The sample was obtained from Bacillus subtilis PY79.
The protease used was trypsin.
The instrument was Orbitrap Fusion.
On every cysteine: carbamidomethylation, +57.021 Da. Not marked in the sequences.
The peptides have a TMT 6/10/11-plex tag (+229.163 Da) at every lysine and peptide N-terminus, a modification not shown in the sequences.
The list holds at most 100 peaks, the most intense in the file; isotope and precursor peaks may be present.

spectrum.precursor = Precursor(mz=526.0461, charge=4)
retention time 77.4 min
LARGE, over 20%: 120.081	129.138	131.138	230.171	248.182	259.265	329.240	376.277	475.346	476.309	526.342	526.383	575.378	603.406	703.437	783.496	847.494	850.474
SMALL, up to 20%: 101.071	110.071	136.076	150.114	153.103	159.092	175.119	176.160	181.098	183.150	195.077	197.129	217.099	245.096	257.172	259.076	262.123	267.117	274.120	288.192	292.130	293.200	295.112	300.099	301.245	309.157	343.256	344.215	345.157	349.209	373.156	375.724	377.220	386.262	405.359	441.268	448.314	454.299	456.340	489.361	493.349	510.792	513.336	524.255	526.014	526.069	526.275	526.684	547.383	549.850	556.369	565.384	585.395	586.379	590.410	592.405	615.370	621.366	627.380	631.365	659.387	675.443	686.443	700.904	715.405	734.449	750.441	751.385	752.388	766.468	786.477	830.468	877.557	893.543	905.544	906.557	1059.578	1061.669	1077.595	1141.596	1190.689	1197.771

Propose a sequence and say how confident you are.
VFVQM[Oxidation]FSGIPM[Oxidation]QVK - 99%

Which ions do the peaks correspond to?
y1: 376.277
b2: 476.309
b4: 703.437
b3: 575.378
y5: 847.494
y5-CH4SO: 783.496
y2: 475.346
reporter ion: 129.138
reporter ion: 131.138
tag ion: 230.171
y3: 603.406
b5: 850.474
immonium F: 120.081
b1: 329.240
internal PM[Oxidation]: 245.096
y3-NH3: 586.379
y5-NH3: 830.468
b8-CH4SO: 1077.595
b8: 1141.596
y4-CH4SO: 686.443
b5-CH4SO: 786.477
internal PM[Oxidation]Q: 373.156
a3: 547.383
immonium Q: 101.071
internal FSG-H2O: 274.120
a2: 448.314
a1: 301.245
b9-CH4SO: 1190.689
y4++: 375.724
a4: 675.443
y3-H2O: 585.395
internal M[Oxidation]F-CO: 267.117
y4: 750.441
internal M[Oxidation]F: 295.112
internal FSG: 292.130
internal PM[Oxidation]-CO: 217.099

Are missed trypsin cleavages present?
Count: 0.

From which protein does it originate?
Uncharacterized protein YpgR (ypgR, P54169), residues 106 to 119.

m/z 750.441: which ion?
The identity of the m/z 750.441 peak is y4: the last 4 residues (MQVK), charge 1+.

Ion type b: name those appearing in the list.
b1, b2, b3, b4, b5 and b8.